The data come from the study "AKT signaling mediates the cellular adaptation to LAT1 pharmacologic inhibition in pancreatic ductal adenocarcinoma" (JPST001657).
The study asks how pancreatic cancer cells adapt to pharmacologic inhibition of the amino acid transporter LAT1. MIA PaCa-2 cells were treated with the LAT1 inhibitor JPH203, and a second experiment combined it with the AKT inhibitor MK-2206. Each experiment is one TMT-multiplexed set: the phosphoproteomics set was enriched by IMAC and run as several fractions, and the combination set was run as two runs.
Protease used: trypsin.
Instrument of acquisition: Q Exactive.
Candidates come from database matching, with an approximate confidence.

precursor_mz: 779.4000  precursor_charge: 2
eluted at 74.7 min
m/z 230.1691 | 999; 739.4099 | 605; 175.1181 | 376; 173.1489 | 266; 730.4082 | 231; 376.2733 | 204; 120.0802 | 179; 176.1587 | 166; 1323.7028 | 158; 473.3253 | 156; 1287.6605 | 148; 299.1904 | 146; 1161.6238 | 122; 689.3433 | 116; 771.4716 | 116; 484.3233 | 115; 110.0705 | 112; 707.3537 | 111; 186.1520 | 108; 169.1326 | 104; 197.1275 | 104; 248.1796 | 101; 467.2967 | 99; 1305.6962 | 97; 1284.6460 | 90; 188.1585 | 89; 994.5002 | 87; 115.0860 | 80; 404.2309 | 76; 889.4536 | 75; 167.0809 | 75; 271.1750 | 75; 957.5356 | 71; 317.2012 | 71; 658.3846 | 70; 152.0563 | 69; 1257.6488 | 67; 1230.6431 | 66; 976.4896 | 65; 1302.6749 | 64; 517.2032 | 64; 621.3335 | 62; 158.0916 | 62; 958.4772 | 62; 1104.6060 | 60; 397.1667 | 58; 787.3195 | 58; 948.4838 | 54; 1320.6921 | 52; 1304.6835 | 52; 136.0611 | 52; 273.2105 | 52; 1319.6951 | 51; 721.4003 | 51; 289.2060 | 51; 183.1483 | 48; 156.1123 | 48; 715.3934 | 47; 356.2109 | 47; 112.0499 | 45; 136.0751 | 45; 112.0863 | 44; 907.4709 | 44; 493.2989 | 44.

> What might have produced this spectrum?
[TMT6plex]-S[Phospho]GFGEISSPVIR - high

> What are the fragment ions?
230.1691 intact tag; 175.1181 y1; 730.4082 precursor-H3PO4++; 120.0802 imm F; 1161.6238 y11; 689.3433 b5-H3PO4; 771.4716 y7; 484.3233 y4; 467.2967 y4-NH3; 889.4536 b7-H3PO4; 271.1750 y2-NH3; 957.5356 y9; 658.3846 y6; 976.4896 b8-H3PO4; 158.0916 y1-NH3; 1104.6060 y10; 397.1667 b1; 787.3195 b5; 356.2109 b2-H3PO4; 112.0863 imm R-NH3

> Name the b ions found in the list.
b1 and b5.

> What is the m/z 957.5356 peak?
The annotation at m/z 957.5356 is y9, which stands for the last 9 residues (GEISSPVIR), charge 1+.